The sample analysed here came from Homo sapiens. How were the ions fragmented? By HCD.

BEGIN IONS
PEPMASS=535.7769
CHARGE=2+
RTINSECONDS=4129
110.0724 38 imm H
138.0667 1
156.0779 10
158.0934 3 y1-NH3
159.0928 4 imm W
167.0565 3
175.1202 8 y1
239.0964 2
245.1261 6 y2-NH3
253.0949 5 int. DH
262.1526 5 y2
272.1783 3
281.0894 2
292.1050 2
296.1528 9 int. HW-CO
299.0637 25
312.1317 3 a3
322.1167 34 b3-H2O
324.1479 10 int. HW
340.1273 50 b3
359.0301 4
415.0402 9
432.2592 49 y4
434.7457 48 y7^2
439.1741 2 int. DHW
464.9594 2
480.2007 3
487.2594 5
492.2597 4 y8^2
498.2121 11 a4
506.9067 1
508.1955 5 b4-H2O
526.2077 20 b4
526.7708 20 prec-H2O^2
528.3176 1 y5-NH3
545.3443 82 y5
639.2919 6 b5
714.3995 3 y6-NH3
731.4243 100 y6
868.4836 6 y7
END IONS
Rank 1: SDHWIGLSR (confidence 0.99)
Molecular formula: C47H71N15O14
Calculated mass: 1069.5305 Da
Mass error: +8.2 ppm
Neutral mass: 1069.539 Da